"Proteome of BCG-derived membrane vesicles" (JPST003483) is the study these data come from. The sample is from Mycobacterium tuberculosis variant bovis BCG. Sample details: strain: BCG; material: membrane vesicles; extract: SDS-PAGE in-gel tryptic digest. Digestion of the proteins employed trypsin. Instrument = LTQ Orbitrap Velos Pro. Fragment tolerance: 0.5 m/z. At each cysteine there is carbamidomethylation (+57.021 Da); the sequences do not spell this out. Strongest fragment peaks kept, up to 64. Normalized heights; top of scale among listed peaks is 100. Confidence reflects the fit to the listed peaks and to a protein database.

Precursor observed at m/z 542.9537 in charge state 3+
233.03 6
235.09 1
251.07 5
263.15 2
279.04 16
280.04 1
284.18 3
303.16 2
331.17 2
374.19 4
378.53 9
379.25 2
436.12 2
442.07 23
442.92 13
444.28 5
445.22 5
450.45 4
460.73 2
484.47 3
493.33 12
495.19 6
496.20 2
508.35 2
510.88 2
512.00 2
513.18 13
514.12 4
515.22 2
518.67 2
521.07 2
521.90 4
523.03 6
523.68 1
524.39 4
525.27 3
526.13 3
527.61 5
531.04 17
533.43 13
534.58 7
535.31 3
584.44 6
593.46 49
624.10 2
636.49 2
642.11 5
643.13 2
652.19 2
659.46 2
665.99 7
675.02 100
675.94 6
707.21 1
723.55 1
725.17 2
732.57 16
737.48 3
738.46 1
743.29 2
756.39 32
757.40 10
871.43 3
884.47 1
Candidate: YDYVTTKPLTAAQR
Match confidence: confident
Mods: none | Precursor mass error: -1.3 ppm | Matched intensity: 62%
Fragment annotation:
mz,ion
374.19,y3
659.46,y6
756.39,y7
378.53,y7++
884.47,y8
493.33,y9++
593.46,y11++
675.02,y12++
732.57,y13++
279.04,b2
442.07,b3
743.29,b6
871.43,b7
251.07,a2
513.18,a4
757.40,y7 M+1